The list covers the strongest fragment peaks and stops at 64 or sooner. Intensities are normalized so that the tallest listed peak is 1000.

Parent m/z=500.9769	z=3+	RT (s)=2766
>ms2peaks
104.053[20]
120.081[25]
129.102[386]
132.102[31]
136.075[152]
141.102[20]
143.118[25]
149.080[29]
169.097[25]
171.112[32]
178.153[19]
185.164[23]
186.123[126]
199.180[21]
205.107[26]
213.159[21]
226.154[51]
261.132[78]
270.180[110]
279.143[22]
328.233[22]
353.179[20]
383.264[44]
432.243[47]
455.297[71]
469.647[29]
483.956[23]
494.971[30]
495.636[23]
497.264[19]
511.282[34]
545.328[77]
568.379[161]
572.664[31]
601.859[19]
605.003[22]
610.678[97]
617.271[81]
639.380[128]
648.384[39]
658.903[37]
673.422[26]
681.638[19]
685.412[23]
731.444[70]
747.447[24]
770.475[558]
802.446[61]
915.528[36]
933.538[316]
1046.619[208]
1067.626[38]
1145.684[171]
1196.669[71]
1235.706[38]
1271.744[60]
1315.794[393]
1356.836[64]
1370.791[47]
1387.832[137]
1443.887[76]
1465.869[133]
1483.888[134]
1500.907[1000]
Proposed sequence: GKGLVIYPKIGDKL - 99%
PTMs: none | Molecular formula: C71H121N17O18 | Theoretical neutral mass: 1499.9076 Da | Mass error: +0.9 ppm | Intensity explained: 68% | Backbone bonds with an ion: 10 of 13 | Protein's organism: Bos taurus | Order not fixed by the main ion series: G3-L4, G11-K13
Peaks accounted for: y1 = 132.10; Imm-Y = 136.08; int GL-CO = 143.12; b2-NH3 = 169.10; int GL = 171.11; int LV-CO = 185.16; b2 = 186.12; int LV = 213.16; int PK = 226.15; int GLV = 270.18; int GLVI = 383.26; y4 = 432.24; b5 = 455.30; p-H2O(3+) = 494.97; int PKIGD = 511.28; y5 = 545.33; b6 = 568.38; int PKIGDK = 639.38; y6 = 673.42; b13(2+) = 685.41; b7 = 731.44; y7 = 770.48; y8-H2O = 915.53; y8 = 933.54; y9 = 1046.62; y10 = 1145.68; y12 = 1315.79; y13 = 1443.89; p = 1500.91

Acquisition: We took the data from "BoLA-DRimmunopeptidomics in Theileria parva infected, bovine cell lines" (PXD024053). Taxon: Bos taurus. Immunopeptidomics of Theileria parva-infected bovine lymphocyte cell lines with defined BoLA genotypes, to identify parasite peptides presented by BoLA-I and BoLA-DR as candidate T-cell antigens. These runs hold BoLA-DR (ILA-21) eluted peptides from individual cell lines, split into pooled odd and even HPLC fractions. Cell lysis, BoLA-I depletion then BoLA-DR immunoaffinity capture (ILA-21), acid elution, RP-HPLC fractionation with odd/even pooling; nanoLC-MS/MS on PepMap C18, HCD top20 on Orbitrap Fusion Lumos or Q Exactive HF-X. No protease was added before measurement.